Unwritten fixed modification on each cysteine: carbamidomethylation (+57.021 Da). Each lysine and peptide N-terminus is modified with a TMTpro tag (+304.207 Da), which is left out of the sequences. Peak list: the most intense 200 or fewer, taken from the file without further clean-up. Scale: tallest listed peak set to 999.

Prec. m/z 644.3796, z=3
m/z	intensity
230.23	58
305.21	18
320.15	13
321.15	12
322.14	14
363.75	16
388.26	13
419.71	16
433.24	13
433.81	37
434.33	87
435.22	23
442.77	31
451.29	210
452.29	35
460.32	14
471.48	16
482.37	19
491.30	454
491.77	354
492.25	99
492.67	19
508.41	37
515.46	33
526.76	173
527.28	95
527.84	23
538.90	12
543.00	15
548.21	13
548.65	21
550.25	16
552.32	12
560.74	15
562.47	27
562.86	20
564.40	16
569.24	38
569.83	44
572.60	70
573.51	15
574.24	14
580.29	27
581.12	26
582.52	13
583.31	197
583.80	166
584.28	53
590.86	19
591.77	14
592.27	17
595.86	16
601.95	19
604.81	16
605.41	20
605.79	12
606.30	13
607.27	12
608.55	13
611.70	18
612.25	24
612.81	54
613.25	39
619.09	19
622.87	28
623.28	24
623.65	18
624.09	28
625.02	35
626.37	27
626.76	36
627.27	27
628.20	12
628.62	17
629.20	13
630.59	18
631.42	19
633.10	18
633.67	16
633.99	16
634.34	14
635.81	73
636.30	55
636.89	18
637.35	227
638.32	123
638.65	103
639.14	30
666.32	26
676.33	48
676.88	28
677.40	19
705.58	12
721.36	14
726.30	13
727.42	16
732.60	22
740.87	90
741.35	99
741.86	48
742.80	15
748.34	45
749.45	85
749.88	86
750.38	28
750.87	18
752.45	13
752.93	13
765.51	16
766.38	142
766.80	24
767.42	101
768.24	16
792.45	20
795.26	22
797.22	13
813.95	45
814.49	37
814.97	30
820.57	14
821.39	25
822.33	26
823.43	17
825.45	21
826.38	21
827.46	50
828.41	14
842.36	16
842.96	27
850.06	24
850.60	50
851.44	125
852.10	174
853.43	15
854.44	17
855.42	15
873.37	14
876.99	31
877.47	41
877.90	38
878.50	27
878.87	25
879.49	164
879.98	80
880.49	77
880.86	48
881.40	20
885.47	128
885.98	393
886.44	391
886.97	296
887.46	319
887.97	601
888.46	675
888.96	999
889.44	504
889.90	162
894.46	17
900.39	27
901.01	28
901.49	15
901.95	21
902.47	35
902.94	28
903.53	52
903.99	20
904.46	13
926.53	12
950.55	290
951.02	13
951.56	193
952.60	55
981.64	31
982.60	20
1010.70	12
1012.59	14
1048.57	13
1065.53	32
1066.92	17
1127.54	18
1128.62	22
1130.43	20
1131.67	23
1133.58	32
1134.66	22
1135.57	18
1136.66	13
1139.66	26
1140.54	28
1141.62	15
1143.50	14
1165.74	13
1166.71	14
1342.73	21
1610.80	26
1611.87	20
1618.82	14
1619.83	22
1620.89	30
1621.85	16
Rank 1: EKDALEGEK
Chance of being right: 99%
Mods: only the fixed ones
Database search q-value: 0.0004
Observed mass: 1930.117 Da
Fragment annotation:
451.29	y1+
452.29	y1+ M+1
491.30	b3++
526.76	b4++
580.29	y2+
583.31	b5++
637.35	y3+
638.32	y3+ M+1
638.65	prec-H2O+++
676.33	b7++
741.35	b8++
749.88	y8++
766.38	y4+
879.49	y5+
950.55	y6+
981.64	b3+
982.60	b3+ M+1
1065.53	y7+

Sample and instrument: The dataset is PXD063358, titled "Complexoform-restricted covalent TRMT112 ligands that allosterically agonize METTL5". The material is from Homo sapiens. Sample details: strain: Ramos; material: cells; extract: streptavidin enrichment of probe-labelled proteins (protein-directed ABPP); method: TMT multiplex, MS3, Orbitrap; multiplexed conditions: DMSO or competitors FWG-1A, FWG-1B, FWG-2A, FWG-2B (50 µM, 3 h) followed by alkyne probes FWG-3A, FWG-3B, FWG-4A, FWG-4B (10 µM, 1 h); fraction: 05. Digested with trypsin. Dissociation method: CID. Fragment m/z values are accurate only to about 0.5.